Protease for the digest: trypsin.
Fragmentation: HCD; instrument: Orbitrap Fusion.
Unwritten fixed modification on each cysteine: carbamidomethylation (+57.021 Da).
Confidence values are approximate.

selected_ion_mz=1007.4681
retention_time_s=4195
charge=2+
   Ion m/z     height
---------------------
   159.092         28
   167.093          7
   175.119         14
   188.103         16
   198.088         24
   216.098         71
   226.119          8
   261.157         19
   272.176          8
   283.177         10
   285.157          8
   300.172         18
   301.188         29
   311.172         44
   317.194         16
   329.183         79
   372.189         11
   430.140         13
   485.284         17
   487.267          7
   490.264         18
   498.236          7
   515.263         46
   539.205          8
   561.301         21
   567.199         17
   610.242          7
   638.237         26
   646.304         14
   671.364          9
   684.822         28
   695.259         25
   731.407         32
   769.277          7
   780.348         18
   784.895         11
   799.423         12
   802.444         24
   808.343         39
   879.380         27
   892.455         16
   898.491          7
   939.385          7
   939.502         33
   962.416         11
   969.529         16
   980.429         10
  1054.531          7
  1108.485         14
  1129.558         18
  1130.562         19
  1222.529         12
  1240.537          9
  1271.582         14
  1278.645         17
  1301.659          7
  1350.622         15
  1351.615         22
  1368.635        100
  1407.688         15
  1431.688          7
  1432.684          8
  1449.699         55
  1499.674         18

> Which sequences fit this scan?
  NTLWMPGCDHAGIATQNK	secure

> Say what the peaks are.
- y13, 1368.635
- b3, 329.183
- b2, 216.098
- b4, 515.263
- b3-H2O, 311.172
- y9, 939.502
- y7, 731.407
- a3, 301.188
- y13++, 684.822
- imm W, 159.092
- int PGCDHA, 638.237
- b2-H2O, 198.088
- y8, 802.444
- y13-NH3, 1351.615
- y5, 561.301
- y2, 261.157
- int LW, 300.172
- y14, 1499.674
- y4, 490.264
- int PGCDH, 567.199
- a2, 188.103
- y13-H2O, 1350.622
- y12, 1271.582
- b5, 646.304
- int PGCD, 430.140
- y3-NH3, 372.189
- int LW-CO, 272.176
- b4-NH3, 498.236
- y10, 1054.531
- a4, 487.267

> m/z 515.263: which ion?
Assignment for m/z 515.263: b4, i.e. the first 4 residues (NTLW), charge 1+.

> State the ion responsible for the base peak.
m/z 1368.635 represents y13, namely the last 13 residues (PGCDHAGIATQNK), charge 1+.

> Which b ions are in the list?
b2, b3, b4 and b5.

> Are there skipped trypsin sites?
It has none.